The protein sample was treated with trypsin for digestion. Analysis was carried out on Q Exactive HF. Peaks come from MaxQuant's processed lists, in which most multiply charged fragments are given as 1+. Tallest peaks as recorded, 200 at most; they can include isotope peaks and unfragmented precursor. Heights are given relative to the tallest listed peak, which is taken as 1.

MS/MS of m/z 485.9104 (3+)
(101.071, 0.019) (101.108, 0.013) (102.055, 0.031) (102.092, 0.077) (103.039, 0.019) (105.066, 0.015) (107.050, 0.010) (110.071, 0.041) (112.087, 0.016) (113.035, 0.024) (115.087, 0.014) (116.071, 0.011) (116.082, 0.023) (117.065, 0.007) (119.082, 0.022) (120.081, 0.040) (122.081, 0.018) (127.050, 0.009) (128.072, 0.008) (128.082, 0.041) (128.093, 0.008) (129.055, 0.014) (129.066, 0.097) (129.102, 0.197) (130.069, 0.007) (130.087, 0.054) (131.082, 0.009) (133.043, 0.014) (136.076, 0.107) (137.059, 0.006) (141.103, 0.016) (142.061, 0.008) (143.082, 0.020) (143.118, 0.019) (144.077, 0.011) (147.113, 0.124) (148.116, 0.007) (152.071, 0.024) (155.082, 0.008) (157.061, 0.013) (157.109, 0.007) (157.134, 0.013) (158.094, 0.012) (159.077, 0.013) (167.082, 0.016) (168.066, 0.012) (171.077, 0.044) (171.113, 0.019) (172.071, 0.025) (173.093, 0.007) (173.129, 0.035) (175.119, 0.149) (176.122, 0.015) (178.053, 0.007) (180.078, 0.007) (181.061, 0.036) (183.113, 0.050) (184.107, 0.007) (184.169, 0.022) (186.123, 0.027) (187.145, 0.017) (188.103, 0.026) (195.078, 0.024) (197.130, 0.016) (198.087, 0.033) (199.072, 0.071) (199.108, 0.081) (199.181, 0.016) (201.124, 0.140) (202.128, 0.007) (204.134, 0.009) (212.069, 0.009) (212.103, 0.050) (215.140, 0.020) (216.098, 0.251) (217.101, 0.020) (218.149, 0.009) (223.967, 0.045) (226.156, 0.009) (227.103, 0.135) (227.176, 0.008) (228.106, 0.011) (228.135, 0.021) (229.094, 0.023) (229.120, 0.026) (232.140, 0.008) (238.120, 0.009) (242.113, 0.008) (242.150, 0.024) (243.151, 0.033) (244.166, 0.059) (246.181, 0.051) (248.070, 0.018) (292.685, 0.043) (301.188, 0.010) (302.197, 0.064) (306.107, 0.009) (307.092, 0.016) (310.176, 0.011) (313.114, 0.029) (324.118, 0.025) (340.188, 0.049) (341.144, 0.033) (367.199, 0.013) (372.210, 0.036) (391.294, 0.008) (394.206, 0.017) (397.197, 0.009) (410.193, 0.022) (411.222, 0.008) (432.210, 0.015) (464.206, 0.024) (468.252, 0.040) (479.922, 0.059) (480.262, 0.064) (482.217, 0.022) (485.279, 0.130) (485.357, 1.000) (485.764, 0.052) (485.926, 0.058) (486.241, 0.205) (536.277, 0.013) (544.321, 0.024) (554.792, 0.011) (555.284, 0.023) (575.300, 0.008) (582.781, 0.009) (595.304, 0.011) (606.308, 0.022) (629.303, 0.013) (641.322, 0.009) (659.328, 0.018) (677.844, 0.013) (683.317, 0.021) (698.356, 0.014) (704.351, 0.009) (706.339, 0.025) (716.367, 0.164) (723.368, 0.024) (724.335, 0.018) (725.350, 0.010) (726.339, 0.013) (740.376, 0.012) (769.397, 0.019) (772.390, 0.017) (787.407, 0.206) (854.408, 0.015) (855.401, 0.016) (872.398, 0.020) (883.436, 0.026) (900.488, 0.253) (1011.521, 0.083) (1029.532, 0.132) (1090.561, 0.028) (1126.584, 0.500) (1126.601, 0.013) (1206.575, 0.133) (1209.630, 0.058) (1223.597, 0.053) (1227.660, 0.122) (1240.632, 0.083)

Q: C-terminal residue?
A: Lysine (K).

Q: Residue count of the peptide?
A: The peptide has 14 residues.

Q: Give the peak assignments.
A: {"147.113": "y1", "244.166": "y2", "301.188": "y3", "544.321": "y5", "716.367": "y7", "787.407": "y8", "394.206": "y8^2", "900.488": "y9", "1029.532": "y10", "1126.584": "y11", "1240.632": "y12", "677.844": "y13^2", "216.098": "b2", "129.102": "y1-H2O", "130.087": "y1-NH3", "226.156": "y2-H2O", "698.356": "y7-H2O", "769.397": "y8-H2O", "1011.521": "y10-H2O", "554.792": "y11-H2O^2", "555.284": "y11-NH3^2", "1223.597": "y12-NH3", "198.087": "b2-H2O", "199.072": "b2-NH3", "313.114": "b3-NH3", "188.103": "a2", "101.071": "int(AG-CO)", "129.066": "int(AG)", "155.082": "int(GP)", "184.107": "int(NP-CO)", "199.108": "int(PE-CO)", "212.103": "int(NP)", "227.103": "int(PE)", "229.094": "int(NN)", "242.113": "int(SGP)", "242.150": "int(LAG)", "340.188": "int(PEL)", "341.144": "int(NPE)", "411.222": "int(PELA)", "101.108": "K immonium", "102.055": "E immonium", "112.087": "R-NH3 immonium", "130.069": "int(AG) isotope", "148.116": "y1 isotope", "217.101": "b2 isotope", "228.106": "int(PE) isotope"}

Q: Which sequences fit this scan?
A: TNNPELAGDRSGPK (prob. 0.99)

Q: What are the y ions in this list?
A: y1, y2, y3, y5, y7, y8, y9, y10, y11, y12 and y13.